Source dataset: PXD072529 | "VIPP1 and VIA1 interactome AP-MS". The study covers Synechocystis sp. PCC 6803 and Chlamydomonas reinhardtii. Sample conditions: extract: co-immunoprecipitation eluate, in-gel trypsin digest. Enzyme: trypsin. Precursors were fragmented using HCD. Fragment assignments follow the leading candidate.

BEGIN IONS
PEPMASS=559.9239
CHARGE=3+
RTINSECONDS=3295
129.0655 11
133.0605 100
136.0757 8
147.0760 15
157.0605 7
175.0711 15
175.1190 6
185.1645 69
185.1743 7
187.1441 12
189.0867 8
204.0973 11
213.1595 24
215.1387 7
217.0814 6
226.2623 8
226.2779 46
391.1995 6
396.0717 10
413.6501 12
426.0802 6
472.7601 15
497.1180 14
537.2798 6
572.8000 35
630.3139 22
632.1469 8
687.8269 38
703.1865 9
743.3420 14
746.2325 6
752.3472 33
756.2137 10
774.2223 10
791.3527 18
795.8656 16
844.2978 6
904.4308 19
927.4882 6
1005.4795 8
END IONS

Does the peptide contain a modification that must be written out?
Negative.

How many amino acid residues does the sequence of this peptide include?
14 residues long.

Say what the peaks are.
mz,ion
175.1190,y1
472.7601,y7 2+
537.2798,y8 2+
572.8000,y9 2+
630.3139,y10 2+
687.8269,y11 2+
752.3472,y12 2+
795.8656,y13 2+
175.0711,b2
927.4882,y7-NH3
743.3420,y12-H2O 2+
157.0605,b2-H2O
147.0760,a2

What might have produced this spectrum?
#1 SSEDDAELEELRER - 99%

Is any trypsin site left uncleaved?
Missed after R12; count 1.